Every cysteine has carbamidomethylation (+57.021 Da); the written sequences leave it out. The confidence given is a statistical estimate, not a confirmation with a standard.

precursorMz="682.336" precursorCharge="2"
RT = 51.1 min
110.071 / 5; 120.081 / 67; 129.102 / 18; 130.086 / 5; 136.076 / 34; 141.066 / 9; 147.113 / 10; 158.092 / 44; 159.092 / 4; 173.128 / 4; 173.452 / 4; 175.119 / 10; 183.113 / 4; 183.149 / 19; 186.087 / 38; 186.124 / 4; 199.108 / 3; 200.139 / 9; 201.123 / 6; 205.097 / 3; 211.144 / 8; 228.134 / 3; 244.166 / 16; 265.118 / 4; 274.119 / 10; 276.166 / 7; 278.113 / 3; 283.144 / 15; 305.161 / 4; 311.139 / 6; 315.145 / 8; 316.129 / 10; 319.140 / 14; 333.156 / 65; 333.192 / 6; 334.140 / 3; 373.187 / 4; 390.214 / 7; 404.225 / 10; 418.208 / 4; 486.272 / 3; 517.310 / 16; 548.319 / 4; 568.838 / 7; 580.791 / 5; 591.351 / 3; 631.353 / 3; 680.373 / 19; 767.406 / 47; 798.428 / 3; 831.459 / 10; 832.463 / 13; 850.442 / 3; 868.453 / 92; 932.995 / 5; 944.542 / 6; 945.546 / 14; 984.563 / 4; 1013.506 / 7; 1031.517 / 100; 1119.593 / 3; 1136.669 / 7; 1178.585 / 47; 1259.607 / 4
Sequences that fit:
- NAFYTSYLQTR, 0.99
Mods: none; Calculated monoisotopic mass: 1362.6568 Da; Explained intensity: 70%; Cleavages seen: 9 of 10; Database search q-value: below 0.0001; Protein's organism: Sulfurospirillum multivorans; Order not shown by the fragments: N1-A2
Peak identities: 1031.517 = y8; 868.453 = y7; 120.081 = imm(F); 333.156 = b3; 1178.585 = y9; 767.406 = y6; 158.092 = a2; 186.087 = b2; 136.076 = imm(Y); 680.373 = y5; 517.310 = y4; 283.144 = internal FY-CO; 175.119 = y1; 316.129 = b3-NH3; 404.225 = y3; 315.145 = b3-H2O; 276.166 = y2; 1013.506 = y8-H2O; 311.139 = internal FY; 580.791 = y9-H2O++; 305.161 = a3; 265.118 = internal YT; 850.442 = y7-H2O

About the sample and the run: Species listed for the study: Sulfurospirillum multivorans and Sulfurospirillum cavolei NBRC 109482. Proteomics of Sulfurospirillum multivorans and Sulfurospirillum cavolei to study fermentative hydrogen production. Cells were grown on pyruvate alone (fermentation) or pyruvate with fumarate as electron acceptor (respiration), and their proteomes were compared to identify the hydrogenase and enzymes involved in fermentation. Experimental condition: material: cells; extract: crude extract, short SDS gel cleanup. The digestion used trypsin. Data were collected with HCD fragmentation on Orbitrap Fusion.